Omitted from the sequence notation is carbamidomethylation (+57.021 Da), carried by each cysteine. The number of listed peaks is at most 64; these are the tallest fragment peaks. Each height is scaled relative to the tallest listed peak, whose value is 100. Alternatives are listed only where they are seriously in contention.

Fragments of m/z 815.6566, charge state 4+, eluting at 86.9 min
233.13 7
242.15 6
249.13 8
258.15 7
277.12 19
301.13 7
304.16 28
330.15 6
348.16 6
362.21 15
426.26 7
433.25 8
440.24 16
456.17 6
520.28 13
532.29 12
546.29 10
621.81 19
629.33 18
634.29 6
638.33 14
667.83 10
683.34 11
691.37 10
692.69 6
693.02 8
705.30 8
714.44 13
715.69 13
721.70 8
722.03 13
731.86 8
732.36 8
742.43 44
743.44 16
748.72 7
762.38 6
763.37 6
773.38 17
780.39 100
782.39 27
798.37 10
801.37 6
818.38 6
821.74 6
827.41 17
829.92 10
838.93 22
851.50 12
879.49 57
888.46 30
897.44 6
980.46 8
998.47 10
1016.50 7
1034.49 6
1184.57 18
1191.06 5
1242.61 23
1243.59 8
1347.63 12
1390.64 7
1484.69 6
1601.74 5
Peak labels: y3 +SQK 362.21, y4 +A 433.25, y5 +S 520.28, y6 +Y 683.34, y7 +P 780.39, y8 +W(diox) 998.47, y10 +SV 1184.57, y11 +Y 1347.63, y12 +H 1484.69, y20^2 1191.06, b4 532.29, b6 +PL 742.43, b7 +H 879.49, b7^2 440.24, b9^2 +PD 546.29, b11^2 +QD 667.83, b12^2 +Q 731.86, b13^2 +T 782.39, b14^2 +L 838.93, b15^2 +V 888.46, b16^3 +H 638.33, b17^3 +Y 692.69, b18^3 +S 721.70, b20^3 +VW(diox) 827.41, y2-NH3 258.15, y7-H2O 762.38, y7-NH3 763.37, y8-H2O 980.46, b13-H2O^2 773.38, b14-H2O^2 829.92, a6 714.44, a7 851.50, int(HY) 301.13, int(PYS-H2O) 330.15, int(PYS) 348.16, int(PDQD) 456.17, int(PYSASQ) 634.29, b18^3 13C 722.03, b12^2 13C 732.36
Peptide call: FRVEPLHPDQDQTLVHYSVW(diox)PYSASQK
P(correct): 90%
Chemical formula: C148H215N39O45; Error: +7.3 ppm; Cleavages seen: 18 of 26; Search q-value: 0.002; Precursor neutral mass: 3258.597 Da; Residues whose order the peaks leave open: F1-E4, P5-L6, P8-D9, Q10-D11, S25-K27

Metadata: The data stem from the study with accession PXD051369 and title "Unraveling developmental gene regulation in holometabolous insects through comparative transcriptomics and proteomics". Sample origin: Bombyx mori. Recorded for this sample: material: whole animal; time: egg, freshly laid (white); stage: egg. Enzyme used for proteolysis: trypsin. MS2 spectra: HCD, acquired on Orbitrap Exploris 480.